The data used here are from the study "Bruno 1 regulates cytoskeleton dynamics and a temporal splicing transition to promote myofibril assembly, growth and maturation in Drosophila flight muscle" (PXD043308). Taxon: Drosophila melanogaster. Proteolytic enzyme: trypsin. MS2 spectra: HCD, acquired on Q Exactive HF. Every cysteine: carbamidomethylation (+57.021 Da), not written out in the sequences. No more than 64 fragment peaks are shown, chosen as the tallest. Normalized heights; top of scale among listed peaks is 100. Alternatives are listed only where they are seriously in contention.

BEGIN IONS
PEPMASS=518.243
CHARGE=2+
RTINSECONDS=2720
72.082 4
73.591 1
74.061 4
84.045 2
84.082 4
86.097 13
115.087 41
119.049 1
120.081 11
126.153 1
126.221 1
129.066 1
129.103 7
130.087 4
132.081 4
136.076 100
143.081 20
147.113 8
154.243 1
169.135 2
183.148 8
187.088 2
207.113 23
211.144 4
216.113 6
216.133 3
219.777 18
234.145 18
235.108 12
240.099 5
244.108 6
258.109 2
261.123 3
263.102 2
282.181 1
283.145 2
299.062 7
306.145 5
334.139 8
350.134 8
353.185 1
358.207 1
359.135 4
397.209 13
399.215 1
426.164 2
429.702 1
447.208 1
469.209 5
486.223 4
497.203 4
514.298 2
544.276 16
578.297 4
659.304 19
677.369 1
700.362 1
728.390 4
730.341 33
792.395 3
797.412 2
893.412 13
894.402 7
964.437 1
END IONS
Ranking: {"AAYADFYSK": 0.99}
Mods: none | Explained intensity: 72% | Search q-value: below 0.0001 | Taxon: Drosophila melanogaster | Observed mass: 1034.471 Da | Stretches of unproven order: none
Fragment ions:
y1+ 147.113
y2+ 234.145
y3+ 397.209
y4+ 544.276
y5+ 659.304
y6+ 730.341
y7+ 893.412
y7++ 447.208
y8+ 964.437
b2+ 143.081
b3+ 306.145
y1-H2O+ 129.103
y1-NH3+ 130.087
y2-H2O+ 216.133
a2+ 115.087
int(AY-CO) 207.113
int(AY) 235.108
int(DF) 263.102
int(ADF) 334.139
int(YAD) 350.134
int(DFY) 426.164
int(YADF) 497.203
K-NH3 immonium 84.082
F immonium 120.081
Y immonium 136.076